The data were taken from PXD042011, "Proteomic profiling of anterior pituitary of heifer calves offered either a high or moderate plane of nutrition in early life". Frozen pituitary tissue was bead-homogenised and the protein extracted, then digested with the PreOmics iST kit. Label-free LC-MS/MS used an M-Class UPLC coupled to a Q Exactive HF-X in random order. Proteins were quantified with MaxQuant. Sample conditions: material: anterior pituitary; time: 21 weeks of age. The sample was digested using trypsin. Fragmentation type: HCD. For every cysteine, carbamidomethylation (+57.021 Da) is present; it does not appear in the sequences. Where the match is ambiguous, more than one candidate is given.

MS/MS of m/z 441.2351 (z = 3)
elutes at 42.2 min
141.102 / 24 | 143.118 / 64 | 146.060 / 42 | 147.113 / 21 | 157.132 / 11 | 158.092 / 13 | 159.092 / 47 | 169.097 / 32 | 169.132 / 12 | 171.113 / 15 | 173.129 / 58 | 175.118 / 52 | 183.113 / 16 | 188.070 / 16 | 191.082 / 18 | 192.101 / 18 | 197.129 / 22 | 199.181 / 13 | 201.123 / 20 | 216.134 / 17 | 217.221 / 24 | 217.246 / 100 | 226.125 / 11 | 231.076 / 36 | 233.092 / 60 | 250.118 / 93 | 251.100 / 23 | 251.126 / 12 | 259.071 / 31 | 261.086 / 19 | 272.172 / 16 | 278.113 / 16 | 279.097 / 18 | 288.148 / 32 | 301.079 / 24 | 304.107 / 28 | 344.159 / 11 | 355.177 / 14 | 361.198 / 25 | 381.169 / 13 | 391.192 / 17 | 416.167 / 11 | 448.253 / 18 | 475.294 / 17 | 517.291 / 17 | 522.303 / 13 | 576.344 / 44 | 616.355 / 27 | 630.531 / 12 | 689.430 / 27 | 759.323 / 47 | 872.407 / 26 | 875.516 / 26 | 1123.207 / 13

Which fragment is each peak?
y1 +K (147.113), y4 +ATR (475.294), y5 +T (576.344), y6 +L (689.430), y7 +W (875.516), y9^2+ +PA (522.303), b2 +YD (279.097), b2-H2O (261.086), a2 (251.100), immonium W (159.092)

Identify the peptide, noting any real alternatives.
YDPAWLTATRK (0.99)

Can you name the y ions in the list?
y1, y4, y5, y6, y7 and y9.